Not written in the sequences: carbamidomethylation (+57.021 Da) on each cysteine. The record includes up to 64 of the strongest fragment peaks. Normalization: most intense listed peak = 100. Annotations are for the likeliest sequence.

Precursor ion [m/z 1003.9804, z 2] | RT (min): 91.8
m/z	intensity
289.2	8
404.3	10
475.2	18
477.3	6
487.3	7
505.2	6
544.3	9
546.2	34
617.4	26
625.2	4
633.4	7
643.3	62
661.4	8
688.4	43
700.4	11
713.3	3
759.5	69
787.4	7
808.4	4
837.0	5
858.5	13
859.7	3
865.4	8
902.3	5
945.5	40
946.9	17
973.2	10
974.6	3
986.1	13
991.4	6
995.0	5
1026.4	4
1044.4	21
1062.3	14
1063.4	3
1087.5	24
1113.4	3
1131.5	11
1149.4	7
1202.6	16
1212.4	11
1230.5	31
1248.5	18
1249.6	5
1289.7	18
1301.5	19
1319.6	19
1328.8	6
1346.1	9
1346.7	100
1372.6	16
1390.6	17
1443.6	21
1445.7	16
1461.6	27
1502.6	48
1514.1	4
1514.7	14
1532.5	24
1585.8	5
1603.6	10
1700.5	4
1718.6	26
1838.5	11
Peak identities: 289.2 is y3; 404.3 is y4; 475.2 is y5; 544.3 is y13^2; 546.2 is y6; 617.4 is y7; 633.4 is a7; 643.3 is b7-18; 661.4 is b7; 688.4 is y8; 700.4 is b8-18; 759.5 is y9; 865.4 is y20^2; 902.3 is b10-18; 995.0 is parent-18^2; 1087.5 is y13; 1149.4 is a13; 1230.5 is b14-18; 1248.5 is b14; 1249.6 is b14+i; 1289.7 is y15; 1301.5 is b15-18; 1319.6 is b15; 1346.7 is y16; 1372.6 is b16-18; 1390.6 is b16; 1443.6 is b17-18; 1461.6 is b17; 1514.7 is b18-18; 1532.5 is b18; 1585.8 is b19-18; 1603.6 is b19; 1718.6 is b20
Ranked matches:
#1 YGGLGRGGDSSAVAAAAAADGGR | 0.80
#2 YGGLGRGGDSSAAVAAAAADGGR | 0.15
These differ by one swap of neighbours.
Precursor neutral mass: 2005.946 Da

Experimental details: Species sampled: Trichonephila clavipes. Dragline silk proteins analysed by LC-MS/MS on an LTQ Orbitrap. The digestion used trypsin. Instrument used: LTQ Orbitrap. Expect fragment mass errors of up to 0.5 m/z.